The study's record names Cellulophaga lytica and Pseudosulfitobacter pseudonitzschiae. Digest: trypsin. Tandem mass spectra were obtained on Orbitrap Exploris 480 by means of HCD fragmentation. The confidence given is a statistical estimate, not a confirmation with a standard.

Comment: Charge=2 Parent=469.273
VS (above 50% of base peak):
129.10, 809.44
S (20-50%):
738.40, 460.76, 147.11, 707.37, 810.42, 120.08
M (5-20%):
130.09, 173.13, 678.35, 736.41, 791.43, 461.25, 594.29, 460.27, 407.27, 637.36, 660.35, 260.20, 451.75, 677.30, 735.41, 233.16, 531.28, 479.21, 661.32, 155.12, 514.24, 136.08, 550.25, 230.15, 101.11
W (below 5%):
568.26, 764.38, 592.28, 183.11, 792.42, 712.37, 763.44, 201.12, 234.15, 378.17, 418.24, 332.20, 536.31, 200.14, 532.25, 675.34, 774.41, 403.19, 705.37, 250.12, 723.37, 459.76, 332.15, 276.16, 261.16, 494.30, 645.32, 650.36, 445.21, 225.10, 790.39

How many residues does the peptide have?
Number of residues: 8.

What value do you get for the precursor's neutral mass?
A neutral mass of 936.531 Da follows from (m/z − 1.00728) × 2.

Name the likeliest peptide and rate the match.
KATTEFIK (prob. 99%)

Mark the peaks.
a1	101.11
F immonium	120.08
y1-H2O	129.10
y1-NH3	130.09
y1	147.11
b2-NH3	183.11
b2	200.14
internal-FI-CO	233.16
y2	260.20
internal-FI	261.16
internal-TTE	332.15
internal-TEF	378.17
internal-ATTE	403.19
y3	407.27
p-H2O 2+	460.27
p-NH3 2+	460.76
internal-TTEF	479.21
b5	531.28
y4	536.31
y5	637.36
b6-NH3	661.32
b6	678.35
y6	738.40
a7	763.44
b7-NH3	774.41
b7	791.43
y7-NH3	792.42
y7	809.44

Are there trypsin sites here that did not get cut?
Yes, 1; the enzyme did not cut after K1.

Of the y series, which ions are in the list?
y1, y2, y3, y4, y5, y6 and y7.

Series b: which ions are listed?
b2, b5, b6 and b7.

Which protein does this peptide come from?
Glyceraldehyde-3-phosphate dehydrogenase, type I (Celly_0009, F0REQ2, Cellulophaga lytica), residues 19 to 26.